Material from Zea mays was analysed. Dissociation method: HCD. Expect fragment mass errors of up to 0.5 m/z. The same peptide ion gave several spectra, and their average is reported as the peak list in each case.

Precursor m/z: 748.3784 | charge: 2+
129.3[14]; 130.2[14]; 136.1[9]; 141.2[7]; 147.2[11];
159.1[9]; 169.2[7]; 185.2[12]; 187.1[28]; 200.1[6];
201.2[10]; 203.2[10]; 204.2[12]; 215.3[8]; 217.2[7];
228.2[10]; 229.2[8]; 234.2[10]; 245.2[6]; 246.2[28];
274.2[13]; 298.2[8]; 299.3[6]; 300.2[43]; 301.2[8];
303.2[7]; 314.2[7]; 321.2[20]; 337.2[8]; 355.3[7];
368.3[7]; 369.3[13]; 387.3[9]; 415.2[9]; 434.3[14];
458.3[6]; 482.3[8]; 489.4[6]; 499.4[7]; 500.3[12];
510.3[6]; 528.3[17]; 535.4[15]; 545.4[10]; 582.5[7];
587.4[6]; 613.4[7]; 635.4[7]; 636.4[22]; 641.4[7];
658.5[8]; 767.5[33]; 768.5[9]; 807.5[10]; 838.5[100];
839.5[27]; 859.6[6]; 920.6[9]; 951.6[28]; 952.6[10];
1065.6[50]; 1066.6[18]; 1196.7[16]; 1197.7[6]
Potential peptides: {"ADLMNIAMTTLSSK": 0.99}
Formula: C62H110N16O22S2
Calculated monoisotopic mass: 1494.7422 Da
Annotated peaks:
129.3[14] none; 130.2[14] none; 136.1[9] none; 141.2[7] none; 147.2[11] y1;
159.1[9] a2; 169.2[7] b2-H2O; 185.2[12] none; 187.1[28] b2; 200.1[6] none;
201.2[10] none; 203.2[10] none; 204.2[12] none; 215.3[8] none; 217.2[7] y2-NH3;
228.2[10] none; 229.2[8] none; 234.2[10] y2; 245.2[6] none; 246.2[28] none;
274.2[13] none; 298.2[8] none; 299.3[6] none; 300.2[43] b3; 301.2[8] none;
303.2[7] y3-H2O; 314.2[7] none; 321.2[20] y3; 337.2[8] none; 355.3[7] none;
368.3[7] none; 369.3[13] none; 387.3[9] none; 415.2[9] none; 434.3[14] y4;
458.3[6] none; 482.3[8] none; 489.4[6] none; 499.4[7] none; 500.3[12] none;
510.3[6] none; 528.3[17] b5-NH3; 535.4[15] y5; 545.4[10] b5; 582.5[7] none;
587.4[6] none; 613.4[7] none; 635.4[7] none; 636.4[22] y6; 641.4[7] b6-NH3;
658.5[8] b6; 767.5[33] y7; 768.5[9] y7 isotope; 807.5[10] none; 838.5[100] y8;
839.5[27] y8 isotope; 859.6[6] none; 920.6[9] none; 951.6[28] y9; 952.6[10] y9 isotope;
1065.6[50] y10; 1066.6[18] y10 isotope; 1196.7[16] y11; 1197.7[6] y11 isotope